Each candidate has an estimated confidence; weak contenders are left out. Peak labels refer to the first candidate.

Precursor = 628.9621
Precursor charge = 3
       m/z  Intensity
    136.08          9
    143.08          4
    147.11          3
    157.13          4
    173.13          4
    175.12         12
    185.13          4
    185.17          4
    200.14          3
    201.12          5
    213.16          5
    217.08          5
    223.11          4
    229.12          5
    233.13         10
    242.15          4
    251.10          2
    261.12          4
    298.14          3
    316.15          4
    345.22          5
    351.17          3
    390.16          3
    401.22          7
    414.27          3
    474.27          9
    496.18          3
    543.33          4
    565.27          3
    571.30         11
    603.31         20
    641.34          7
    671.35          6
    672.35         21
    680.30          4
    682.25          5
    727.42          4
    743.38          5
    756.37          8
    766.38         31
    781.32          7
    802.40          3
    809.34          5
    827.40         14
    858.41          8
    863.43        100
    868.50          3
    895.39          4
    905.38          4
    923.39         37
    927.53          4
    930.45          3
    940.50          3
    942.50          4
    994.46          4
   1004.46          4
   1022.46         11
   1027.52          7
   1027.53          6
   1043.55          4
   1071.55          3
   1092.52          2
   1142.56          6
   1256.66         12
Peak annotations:
| m/z | ion |
|---|---|
| 175.12 | y1 +R |
| 345.22 | y3 +VA |
| 474.27 | y4 +E |
| 603.31 | y5 +E |
| 766.38 | y6 +Y |
| 863.43 | y7 +P |
| 143.08 | b2 +AA |
| 242.15 | b3 +V |
| 565.27 | b6 +GEH |
| 680.30 | b7 +D |
| 809.34 | b8 +E |
| 923.39 | b9 +N |
| 1022.46 | b10 +V |
| 905.38 | b9-H2O |
| 895.39 | a9 |
| 994.46 | a10 |
| 201.12 | EV-CO internal |
| 229.12 | EV internal |
| 233.13 | PY-CO internal |
| 261.12 | PY internal |
| 390.16 | PYE internal |
| 496.18 | HDEN internal |
| 136.08 | imm(Y) |
Match: AAVGEHDENVPYEEVAR
P(correct): 99%
Modifications: none
Monoisotopic mass: 1883.8650 Da
Mass error: -0.3 ppm
Matched intensity: 57%
Protein: Phosphoribosylaminoimidazole-succinocarboxamide synthase (purC, A0ABY3Z2Z7)

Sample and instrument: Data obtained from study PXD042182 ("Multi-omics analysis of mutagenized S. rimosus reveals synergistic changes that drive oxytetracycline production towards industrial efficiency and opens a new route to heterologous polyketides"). Sample species: Streptomyces rimosus subsp. rimosus. Sample details: material: cells. The peptides come from proteins digested with trypsin. Data acquired on Q Exactive HF. Processing: isotope clusters collapsed and converted to charge 1; other peaks left as measured.